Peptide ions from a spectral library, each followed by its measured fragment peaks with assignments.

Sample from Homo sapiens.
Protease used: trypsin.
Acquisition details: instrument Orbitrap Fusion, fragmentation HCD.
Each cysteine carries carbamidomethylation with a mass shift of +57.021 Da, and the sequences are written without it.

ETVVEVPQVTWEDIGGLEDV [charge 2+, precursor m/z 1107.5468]
120.081  20
136.076  14
143.118  14
159.092  18 <imm. W>
173.486  45
201.124  13 <TV internal>
213.087  21 <b2-H2O>
226.119  29 <PQ internal>
228.134  17 <QV internal>
229.118  33 <VE internal>
231.097  12 <b2>
233.112  12 <y2>
243.134  21 <LE internal>
245.077  13 <ED internal>
274.092  12
312.155  62 <b3-H2O>
325.187  49 <VPQ internal>
328.186  34 <VVE internal>
330.166  41 <b3>
344.143  15 <y3-H2O>
357.177  28 <GGLE internal>
358.160  23 <EDI internal>
362.156  19 <y3>
383.229  16
408.224  17
411.224  46 <b4-H2O>
415.182  12 <EDIG internal>
426.234  27 <PQVT internal>
429.234  52 <b4>
441.198  24
454.193  12
457.229  16 <y4-H2O>
459.208  19
472.204  29
510.291  14
522.256  12
528.304  14
530.284  13 <a5>
532.203  13 <TWED internal>
540.266  94 <b5-H2O>
558.277  100 <b5>
585.287  18
589.283  24 <y6>
603.284  16
612.322  20
615.298  14
629.353  16 <a6>
639.336  63 <b6-H2O>
657.346  46 <b6>
702.368  14 <y7>
741.363  31 <PQVTWE internal>
838.374  12
856.383  81
872.415  14
882.457  15 <b8>
951.459  14
969.468  40
981.529  17 <b9>
1083.517  17
1132.520  17 <y10>
1196.597  13
1325.633  12
1440.662  13
1557.747  32 <y14>
Probability: 99%

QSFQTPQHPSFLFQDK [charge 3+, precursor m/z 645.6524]
101.071  1 <a1>
120.081  4 <imm. F>
173.489  4
188.103  1 <a2>
198.087  1 <b2-H2O>
199.071  1 <b2-NH3>
216.098  4 <b2>
276.134  2 <FQ internal>
328.129  1
363.167  4 <b3>
468.720  2 <b8-H2O^2>
474.199  5 <b4-NH3>
477.725  1 <b8^2>
491.256  3 <y8^2>
519.261  1 <y4-H2O>
547.250  1
557.236  4
558.223  1
559.785  2 <y9^2>
560.288  2 <y9^2 M+1>
568.281  2
573.955  3 <y14^3>
575.247  13 <b5-NH3>
592.272  1 <b5>
607.331  2
623.814  1 <y10^2>
628.301  2
633.644  2
633.974  19
639.649  100 <precursor-H2O^3>
663.341  1 <y11-H2O^2>
672.341  40 <y11^2>
722.866  21 <y12^2>
723.367  22 <y12^2 M+1>
778.383  5 <y13-NH3^2>
786.895  5 <y13^2>
845.471  2
860.430  8 <y14^2>
860.930  10 <y14^2 M+1>
903.945  4 <y15^2>
910.494  2
981.505  5 <y8>
Probability: 99%

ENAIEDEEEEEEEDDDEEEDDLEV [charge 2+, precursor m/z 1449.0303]
126.055  16
138.055  13
173.484  73
173.494  100
186.076  18
204.087  40
213.087  10
214.071  10
229.119  30 <y2-H2O>
243.134  15
247.129  21 <y2>
274.092  57
292.103  22
315.130  8 <b3>
358.161  14 <IED internal>
360.213  17 <y3>
362.107  35
366.140  33
380.118  10
409.172  8
428.212  14 <b4>
429.198  10 <AIED internal>
473.188  26 <EDDL internal>
495.184  11
557.256  16 <b5>
590.267  17 <y5>
602.231  12
657.237  9
719.311  19 <y6>
731.270  16
762.118  9
801.326  16 <b7>
812.104  8
848.353  19 <y7>
919.466  12
930.372  21 <b8>
931.360  21
963.270  13
1042.393  9 <b9-NH3>
1059.419  17 <b9>
1060.399  31
1069.508  14
1076.354  11
1092.310  9
1188.450  34 <b10>
1189.445  39 <y10-H2O>
1205.395  21
1261.524  10
1317.492  23 <b11>
1318.483  46
1322.480  8 <y11>
1334.439  9
1354.729  9
1368.866  12
1369.201  24
1369.539  17
1371.482  9
1446.548  16 <b12>
1451.529  11 <y12>
1463.488  12
1575.566  9 <b13>
1576.571  19
1580.571  14 <y13>
1949.900  14
Probability: 99%